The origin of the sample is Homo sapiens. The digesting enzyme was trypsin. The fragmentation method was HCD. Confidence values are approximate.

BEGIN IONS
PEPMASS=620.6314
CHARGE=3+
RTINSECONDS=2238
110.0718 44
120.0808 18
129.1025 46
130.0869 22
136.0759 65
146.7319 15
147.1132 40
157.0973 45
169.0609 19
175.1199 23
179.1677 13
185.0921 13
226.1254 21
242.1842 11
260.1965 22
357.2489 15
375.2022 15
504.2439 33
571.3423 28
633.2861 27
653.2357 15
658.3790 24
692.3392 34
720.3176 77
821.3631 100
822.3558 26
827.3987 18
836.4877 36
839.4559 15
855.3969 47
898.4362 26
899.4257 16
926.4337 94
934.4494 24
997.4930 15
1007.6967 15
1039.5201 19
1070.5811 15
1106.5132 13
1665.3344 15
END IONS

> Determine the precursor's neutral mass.
1858.872 Da, found by subtracting 1.00728 from the m/z and multiplying the difference by 3.

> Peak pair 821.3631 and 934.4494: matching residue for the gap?
The residue mass of leucine or isoleucine (L/I) is 113.0841, which matches the gap of 113.0863.

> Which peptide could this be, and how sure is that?
VRYEGSYALTSEEAER (prob. 99%)

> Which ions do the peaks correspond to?
821.36 (y7+); 926.43 (b8+); 720.32 (y6+); 136.08 (Imm-Y); 855.40 (b7+); 692.34 (b6+); 504.24 (y4+); 633.29 (y5+); 934.45 (y8+); 175.12 (y1+); 1039.52 (b9+); 120.08 (b2-NH3++); 375.20 (y3+)